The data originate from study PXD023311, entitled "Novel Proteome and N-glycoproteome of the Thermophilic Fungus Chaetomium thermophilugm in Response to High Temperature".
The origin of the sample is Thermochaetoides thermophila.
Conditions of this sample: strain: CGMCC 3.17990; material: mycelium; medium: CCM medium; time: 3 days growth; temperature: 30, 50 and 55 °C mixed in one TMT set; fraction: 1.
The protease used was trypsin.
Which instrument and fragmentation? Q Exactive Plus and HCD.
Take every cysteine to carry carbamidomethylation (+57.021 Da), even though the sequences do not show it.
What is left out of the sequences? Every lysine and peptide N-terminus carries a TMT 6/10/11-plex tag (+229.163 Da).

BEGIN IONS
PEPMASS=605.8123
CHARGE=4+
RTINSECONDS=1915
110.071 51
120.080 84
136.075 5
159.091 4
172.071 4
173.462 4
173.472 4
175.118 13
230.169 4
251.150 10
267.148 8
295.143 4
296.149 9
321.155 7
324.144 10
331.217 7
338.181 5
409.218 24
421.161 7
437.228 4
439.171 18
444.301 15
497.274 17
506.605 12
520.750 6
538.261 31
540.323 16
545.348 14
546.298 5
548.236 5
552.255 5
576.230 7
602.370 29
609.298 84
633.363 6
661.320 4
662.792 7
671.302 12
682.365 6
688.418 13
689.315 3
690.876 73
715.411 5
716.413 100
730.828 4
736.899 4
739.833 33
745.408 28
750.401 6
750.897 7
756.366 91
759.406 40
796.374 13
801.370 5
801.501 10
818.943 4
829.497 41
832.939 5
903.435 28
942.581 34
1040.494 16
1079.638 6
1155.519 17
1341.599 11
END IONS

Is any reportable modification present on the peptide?
No modifications to list.

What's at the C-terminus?
Residue: arginine (R).

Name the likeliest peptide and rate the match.
TLTGNILHWDHFFAEAYR - 99%

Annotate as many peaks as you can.
110.071 [imm. H], 120.080 [imm. F], 136.075 [imm. Y], 159.091 [imm. W], 172.071 [GN internal], 175.118 [y1], 230.169 [cleaved tag], 251.150 [LH internal], 267.148 [FF-CO internal], 295.143 [FF internal], 296.149 [y5-H2O++], 321.155 [y2-NH3], 324.144 [HW internal], 331.217 [b1], 338.181 [y2], 409.218 [y3], 437.228 [LHW internal], 439.171 [HWD internal], 444.301 [b2], 506.605 [b11+++], 520.750 [y8++], 538.261 [y4], 540.323 [b8++], 545.348 [b3], 552.255 [LHWD internal], 576.230 [HWDH internal], 602.370 [b4], 609.298 [y5], 633.363 [b9++], 662.792 [y10-NH3++], 671.302 [y10++], 682.365 [b10-NH3++], 688.418 [a5], 690.876 [b10++], 716.413 [b5], 730.828 [y11-H2O++], 739.833 [y11++], 750.401 [b11-H2O++], 750.897 [b11-NH3++], 756.366 [y6], 759.406 [b11++], 796.374 [y12++], 801.501 [a6], 829.497 [b6], 832.939 [b12++], 903.435 [y7], 942.581 [b7], 1040.494 [y8], 1079.638 [b8], 1155.519 [y9], 1341.599 [y10]

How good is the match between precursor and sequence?
By calculation the m/z is 605.8142, which means an error of -3.1 ppm.